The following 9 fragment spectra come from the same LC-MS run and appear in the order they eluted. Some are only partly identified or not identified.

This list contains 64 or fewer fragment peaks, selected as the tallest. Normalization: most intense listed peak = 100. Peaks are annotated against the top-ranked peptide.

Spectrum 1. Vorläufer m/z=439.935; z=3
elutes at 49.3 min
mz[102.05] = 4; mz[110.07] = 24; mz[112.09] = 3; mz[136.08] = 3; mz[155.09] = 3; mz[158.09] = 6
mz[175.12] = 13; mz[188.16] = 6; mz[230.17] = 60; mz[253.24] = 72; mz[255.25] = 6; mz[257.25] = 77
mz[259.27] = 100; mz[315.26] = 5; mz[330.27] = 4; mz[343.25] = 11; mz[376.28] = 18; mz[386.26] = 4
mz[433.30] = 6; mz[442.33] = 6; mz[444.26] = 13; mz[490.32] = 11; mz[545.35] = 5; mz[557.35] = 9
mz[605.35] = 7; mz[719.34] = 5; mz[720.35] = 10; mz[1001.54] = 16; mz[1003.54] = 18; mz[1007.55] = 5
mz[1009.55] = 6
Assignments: [(112.09, "R-NH3 immonium"), (230.17, "tag ion"), (315.26, "a1"), (343.25, "b1"), (376.28, "y1"), (442.33, "b2"), (490.32, "y2"), (557.35, "b3"), (605.35, "y3")]
Best candidate: (tmt)-LVDRDNK(tmt)
Estimated confidence: 0.90
Next best: none
Chemical formula: C51[13C]8H102N14[15N]2O17
Calculated monoisotopic mass: 1316.7818 Da
Backbone bonds with an ion: 6 of 6
Residues whose order the peaks leave open: none

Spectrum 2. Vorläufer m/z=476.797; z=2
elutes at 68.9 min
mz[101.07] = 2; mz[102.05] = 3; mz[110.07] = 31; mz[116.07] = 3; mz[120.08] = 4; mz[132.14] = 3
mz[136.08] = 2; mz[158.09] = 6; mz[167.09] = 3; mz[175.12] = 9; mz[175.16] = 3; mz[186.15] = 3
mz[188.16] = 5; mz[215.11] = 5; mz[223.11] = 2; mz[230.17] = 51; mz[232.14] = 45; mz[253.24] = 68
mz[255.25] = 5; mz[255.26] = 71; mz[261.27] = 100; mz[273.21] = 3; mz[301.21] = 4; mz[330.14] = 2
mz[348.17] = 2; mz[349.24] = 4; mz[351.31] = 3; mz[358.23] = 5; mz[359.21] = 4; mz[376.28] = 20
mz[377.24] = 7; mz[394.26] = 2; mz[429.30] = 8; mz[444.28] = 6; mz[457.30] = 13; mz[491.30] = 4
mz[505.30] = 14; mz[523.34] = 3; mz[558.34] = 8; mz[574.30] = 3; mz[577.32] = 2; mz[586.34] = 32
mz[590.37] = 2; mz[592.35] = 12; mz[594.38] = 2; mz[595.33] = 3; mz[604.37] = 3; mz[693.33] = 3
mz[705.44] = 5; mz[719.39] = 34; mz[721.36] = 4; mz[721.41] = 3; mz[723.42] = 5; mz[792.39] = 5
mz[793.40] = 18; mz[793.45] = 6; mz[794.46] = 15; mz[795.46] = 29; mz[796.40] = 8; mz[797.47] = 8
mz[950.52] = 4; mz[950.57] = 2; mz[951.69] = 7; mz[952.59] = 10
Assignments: no assignments
Best candidate: no confident match

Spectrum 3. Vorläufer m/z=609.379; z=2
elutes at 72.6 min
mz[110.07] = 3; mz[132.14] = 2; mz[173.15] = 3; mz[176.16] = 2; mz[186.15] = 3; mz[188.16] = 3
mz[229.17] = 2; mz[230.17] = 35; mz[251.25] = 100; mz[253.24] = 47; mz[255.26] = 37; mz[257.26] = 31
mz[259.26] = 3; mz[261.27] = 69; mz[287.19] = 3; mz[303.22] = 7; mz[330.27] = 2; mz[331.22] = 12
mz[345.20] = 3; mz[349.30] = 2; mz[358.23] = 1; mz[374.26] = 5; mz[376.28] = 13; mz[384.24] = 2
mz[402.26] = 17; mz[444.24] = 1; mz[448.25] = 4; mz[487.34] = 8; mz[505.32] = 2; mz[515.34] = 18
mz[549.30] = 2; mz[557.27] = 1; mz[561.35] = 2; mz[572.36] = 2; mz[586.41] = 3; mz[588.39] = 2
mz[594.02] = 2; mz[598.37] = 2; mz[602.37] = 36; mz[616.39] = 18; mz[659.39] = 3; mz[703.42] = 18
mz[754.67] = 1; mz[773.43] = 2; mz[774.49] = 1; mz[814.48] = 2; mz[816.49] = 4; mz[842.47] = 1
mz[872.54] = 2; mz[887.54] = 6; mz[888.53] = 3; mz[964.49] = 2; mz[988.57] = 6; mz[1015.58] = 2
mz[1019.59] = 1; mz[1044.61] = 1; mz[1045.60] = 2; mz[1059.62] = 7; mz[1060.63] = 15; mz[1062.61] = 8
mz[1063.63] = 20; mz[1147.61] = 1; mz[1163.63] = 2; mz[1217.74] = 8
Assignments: [(230.17, "tag ion"), (303.22, "a1"), (331.22, "b1"), (374.26, "a2"), (376.28, "y1"), (384.24, "b2-H2O"), (402.26, "b2"), (487.34, "a3"), (505.32, "y2"), (515.34, "b3"), (598.37, "b4-H2O"), (602.37, "y3"), (616.39, "b4"), (703.42, "y4"), (887.54, "y6")]
Best candidate: (tmt)-TAITPEK(tmt)
Estimated confidence: 0.85
Next best: none
Chemical formula: C49[13C]8H98N10[15N]2O16
Calculated monoisotopic mass: 1216.7433 Da
Backbone bonds with an ion: 6 of 6
Residues whose order the peaks leave open: none

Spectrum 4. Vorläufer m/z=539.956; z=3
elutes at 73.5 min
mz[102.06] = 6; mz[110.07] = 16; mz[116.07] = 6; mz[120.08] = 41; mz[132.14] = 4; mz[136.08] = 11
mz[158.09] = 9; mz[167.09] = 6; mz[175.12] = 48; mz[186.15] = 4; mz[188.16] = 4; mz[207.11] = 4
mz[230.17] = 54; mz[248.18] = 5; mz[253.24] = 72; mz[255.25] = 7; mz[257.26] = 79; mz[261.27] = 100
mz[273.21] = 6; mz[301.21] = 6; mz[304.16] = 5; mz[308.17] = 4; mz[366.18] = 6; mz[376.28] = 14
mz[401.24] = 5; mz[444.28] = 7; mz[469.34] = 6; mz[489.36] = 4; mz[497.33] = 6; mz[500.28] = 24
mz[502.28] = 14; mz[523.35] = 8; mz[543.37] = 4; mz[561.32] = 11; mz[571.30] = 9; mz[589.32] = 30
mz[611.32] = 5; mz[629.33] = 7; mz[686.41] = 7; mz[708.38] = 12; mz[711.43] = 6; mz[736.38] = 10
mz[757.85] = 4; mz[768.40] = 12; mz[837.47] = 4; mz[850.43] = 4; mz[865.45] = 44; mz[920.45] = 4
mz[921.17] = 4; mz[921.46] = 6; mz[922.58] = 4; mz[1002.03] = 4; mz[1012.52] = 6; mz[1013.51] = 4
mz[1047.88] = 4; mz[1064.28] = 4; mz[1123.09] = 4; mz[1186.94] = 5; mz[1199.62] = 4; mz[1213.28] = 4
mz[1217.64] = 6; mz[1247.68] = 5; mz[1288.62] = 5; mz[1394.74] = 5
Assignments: [(102.06, "E immonium"), (120.08, "F immonium"), (158.09, "y1-NH3"), (175.12, "y1"), (230.17, "tag ion"), (401.24, "b3"), (500.28, "y4"), (502.28, "b4"), (561.32, "a5"), (571.30, "b5-H2O"), (589.32, "b5"), (611.32, "y5-H2O"), (629.33, "y5"), (708.38, "a6"), (736.38, "b6"), (768.40, "y6-NH3"), (865.45, "y7-NH3"), (1012.52, "y8-NH3"), (1199.62, "y10-H2O")]
Best candidate: (tmt)-GGGTSFPREPLDR
Estimated confidence: 0.98
Next best: none
Chemical formula: C67[13C]4H113N20[15N]O22
Calculated monoisotopic mass: 1616.8474 Da
Backbone bonds with an ion: 7 of 12
Residues whose order the peaks leave open: G1-G3, P7-R8, P10-D12

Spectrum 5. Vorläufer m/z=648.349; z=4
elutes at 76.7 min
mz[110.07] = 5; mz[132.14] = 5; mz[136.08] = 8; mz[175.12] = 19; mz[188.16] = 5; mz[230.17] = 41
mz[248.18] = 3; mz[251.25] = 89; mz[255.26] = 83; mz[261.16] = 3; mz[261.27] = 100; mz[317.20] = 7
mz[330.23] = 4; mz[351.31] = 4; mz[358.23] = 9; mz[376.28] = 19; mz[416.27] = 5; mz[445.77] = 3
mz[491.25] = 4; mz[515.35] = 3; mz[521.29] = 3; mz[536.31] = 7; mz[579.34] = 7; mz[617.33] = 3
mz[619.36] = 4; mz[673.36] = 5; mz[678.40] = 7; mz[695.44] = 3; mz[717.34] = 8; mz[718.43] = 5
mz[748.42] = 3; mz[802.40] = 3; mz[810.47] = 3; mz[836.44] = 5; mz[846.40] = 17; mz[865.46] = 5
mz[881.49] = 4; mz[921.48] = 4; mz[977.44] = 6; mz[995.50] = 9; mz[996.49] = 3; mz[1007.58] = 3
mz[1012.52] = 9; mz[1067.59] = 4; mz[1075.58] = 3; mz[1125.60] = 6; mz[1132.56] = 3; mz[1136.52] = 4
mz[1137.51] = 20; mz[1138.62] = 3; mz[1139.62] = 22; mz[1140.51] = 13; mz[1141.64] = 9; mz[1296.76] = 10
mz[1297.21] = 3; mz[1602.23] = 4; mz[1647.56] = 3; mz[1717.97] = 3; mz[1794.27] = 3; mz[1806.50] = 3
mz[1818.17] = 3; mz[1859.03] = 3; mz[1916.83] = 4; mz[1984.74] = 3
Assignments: [(136.08, "Y immonium"), (175.12, "y1"), (230.17, "tag ion"), (330.23, "a1"), (358.23, "b1"), (515.35, "y2-NH3"), (521.29, "b2"), (678.40, "y3-NH3"), (695.44, "y3"), (810.47, "y4"), (995.50, "y6-NH3"), (1012.52, "y6"), (1125.60, "y7")]
Best candidate: (tmt)-QYK(tmt)DENTQLSDDYK(tmt)R
Estimated confidence: 0.90
Next best: none
Chemical formula: C104[13C]12H183N26[15N]3O37
Calculated monoisotopic mass: 2589.3643 Da
Backbone bonds with an ion: 7 of 14
Residues whose order the peaks leave open: K3-Q8, S10-D11, Y13-K14
Probable co-eluting peptide: (tmt)-SVYVQDK(tmt) [z=2] - y1 376.28, b2 416.27, b3 579.34, y3 619.36, y4 718.43, y5 881.49, b6 921.48

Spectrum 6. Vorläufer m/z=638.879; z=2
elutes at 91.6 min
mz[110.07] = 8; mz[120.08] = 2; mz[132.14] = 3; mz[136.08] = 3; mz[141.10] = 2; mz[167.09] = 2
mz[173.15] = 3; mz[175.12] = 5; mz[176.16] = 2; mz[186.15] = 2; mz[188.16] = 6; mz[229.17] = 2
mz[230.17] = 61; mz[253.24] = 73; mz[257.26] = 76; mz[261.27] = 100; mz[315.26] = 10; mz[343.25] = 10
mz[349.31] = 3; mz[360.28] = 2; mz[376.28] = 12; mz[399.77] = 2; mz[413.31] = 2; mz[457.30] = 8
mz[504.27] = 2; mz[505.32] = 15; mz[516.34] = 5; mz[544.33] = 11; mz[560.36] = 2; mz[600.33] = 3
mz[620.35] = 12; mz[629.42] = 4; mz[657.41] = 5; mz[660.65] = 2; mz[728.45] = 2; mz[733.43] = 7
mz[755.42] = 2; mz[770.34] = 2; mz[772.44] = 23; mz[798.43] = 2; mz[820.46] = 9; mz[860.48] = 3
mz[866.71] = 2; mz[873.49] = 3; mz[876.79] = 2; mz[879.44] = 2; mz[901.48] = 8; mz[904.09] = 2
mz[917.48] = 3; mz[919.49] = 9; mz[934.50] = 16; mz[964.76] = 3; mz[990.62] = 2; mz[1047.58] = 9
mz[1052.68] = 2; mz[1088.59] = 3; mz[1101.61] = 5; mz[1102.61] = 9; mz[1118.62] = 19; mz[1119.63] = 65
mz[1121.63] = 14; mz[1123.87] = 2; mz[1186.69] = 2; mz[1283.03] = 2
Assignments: [(230.17, "tag ion"), (315.26, "a1"), (343.25, "b1"), (376.28, "y1"), (457.30, "b2"), (505.32, "y2"), (516.34, "a3"), (544.33, "b3"), (620.35, "y3"), (629.42, "a4"), (657.41, "b4"), (733.43, "y4"), (755.42, "b5-NH3"), (772.44, "b5"), (820.46, "y5"), (873.49, "a6"), (901.48, "b6"), (917.48, "y6-NH3"), (934.50, "y6")]
Best candidate: (tmt)-LNSIDEK(tmt)
Estimated confidence: 0.90
Next best: none
Chemical formula: C50[13C]8H99N11[15N]2O18
Calculated monoisotopic mass: 1275.7440 Da
Backbone bonds with an ion: 6 of 6
Residues whose order the peaks leave open: none

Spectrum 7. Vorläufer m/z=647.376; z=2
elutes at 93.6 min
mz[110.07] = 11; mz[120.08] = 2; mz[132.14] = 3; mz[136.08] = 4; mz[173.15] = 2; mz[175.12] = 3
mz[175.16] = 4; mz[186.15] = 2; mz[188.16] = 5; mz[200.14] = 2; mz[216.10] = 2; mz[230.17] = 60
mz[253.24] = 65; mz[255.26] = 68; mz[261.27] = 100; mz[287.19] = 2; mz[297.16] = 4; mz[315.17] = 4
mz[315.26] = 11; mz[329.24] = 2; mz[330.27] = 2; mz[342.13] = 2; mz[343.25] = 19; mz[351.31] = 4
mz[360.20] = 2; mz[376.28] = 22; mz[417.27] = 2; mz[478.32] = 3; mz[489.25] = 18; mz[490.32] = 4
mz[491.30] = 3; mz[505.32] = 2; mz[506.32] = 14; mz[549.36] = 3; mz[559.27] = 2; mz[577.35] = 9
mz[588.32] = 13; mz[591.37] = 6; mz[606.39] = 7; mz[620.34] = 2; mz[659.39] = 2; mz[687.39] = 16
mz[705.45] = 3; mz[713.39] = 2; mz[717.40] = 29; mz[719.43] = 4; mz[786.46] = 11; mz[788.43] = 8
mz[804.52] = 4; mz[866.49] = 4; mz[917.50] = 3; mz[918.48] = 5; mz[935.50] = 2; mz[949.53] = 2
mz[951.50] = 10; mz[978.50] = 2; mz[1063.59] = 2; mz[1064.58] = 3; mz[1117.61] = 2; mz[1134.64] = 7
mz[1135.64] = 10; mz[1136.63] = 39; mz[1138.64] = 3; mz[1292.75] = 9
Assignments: [(136.08, "Y immonium"), (230.17, "tag ion"), (315.26, "a1"), (342.13, "int. PED"), (343.25, "b1"), (376.28, "y1"), (478.32, "a2"), (491.30, "y2"), (506.32, "b2"), (549.36, "a3"), (577.35, "b3"), (620.34, "y3"), (717.40, "y4"), (788.43, "y5"), (918.48, "b6"), (951.50, "y6")]
Best candidate: (tmt)-LYAPEDK(tmt)
Estimated confidence: 0.90
Next best: none
Chemical formula: C54[13C]8H98N10[15N]2O17
Calculated monoisotopic mass: 1292.7382 Da
Backbone bonds with an ion: 6 of 6
Residues whose order the peaks leave open: none

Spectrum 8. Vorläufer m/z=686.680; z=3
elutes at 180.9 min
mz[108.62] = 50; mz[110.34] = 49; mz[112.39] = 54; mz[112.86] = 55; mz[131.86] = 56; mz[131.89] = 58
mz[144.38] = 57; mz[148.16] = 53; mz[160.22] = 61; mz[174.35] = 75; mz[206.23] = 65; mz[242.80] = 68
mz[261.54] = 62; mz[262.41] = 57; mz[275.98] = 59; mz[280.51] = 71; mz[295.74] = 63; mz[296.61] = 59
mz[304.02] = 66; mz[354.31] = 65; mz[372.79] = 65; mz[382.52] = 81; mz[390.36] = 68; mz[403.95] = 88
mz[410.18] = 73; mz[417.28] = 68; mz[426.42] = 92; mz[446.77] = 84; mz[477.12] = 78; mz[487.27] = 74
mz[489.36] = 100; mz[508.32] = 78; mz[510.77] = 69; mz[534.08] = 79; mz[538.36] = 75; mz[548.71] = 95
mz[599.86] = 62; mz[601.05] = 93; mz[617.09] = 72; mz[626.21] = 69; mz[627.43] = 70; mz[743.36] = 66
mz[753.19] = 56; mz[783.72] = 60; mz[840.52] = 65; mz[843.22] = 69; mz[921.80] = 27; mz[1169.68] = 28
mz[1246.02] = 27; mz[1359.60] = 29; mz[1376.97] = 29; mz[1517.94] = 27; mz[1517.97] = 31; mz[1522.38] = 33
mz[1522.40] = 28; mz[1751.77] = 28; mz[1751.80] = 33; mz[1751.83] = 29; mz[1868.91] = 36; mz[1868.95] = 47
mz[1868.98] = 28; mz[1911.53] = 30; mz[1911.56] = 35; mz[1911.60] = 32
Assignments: no assignments
Best candidate: no reliable match

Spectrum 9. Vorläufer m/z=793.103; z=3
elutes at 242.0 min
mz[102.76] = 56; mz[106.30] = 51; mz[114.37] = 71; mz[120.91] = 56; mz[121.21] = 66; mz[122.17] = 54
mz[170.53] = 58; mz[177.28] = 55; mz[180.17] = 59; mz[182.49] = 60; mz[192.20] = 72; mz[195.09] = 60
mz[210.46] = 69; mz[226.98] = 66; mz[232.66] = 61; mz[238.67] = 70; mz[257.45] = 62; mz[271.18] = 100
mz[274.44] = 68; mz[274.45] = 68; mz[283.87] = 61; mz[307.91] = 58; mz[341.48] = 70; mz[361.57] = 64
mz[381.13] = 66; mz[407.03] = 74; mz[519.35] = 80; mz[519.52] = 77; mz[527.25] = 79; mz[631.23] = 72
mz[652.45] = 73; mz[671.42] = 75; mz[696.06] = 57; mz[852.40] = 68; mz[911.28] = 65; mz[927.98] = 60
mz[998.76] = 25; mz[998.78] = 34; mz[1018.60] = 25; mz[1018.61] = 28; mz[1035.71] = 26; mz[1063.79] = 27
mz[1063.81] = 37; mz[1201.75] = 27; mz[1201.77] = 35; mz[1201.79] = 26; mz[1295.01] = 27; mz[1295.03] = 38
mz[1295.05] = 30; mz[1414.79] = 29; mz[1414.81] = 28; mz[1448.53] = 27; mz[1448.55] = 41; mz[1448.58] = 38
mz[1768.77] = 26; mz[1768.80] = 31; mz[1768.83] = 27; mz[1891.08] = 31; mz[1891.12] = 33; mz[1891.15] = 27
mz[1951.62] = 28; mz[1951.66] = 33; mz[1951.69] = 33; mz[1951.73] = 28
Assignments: no assignments
Best candidate: not identified

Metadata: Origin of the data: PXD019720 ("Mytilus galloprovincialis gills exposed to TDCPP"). The analysed material came from Mytilus galloprovincialis. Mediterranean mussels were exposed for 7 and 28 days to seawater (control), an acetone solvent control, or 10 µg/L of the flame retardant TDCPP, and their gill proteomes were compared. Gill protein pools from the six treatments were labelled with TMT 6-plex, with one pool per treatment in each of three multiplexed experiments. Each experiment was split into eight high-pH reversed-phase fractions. Experimental condition: run type: fraction series; material: gills; mixed conditions: control, solvent control (acetone) and TDCPP 10 µg/L at 7 and 28 days; extract: high pH reversed-phase peptide fraction; fraction: fraction 4. Cleavage enzyme: trypsin. Acquisition instrument: LTQ Orbitrap Elite.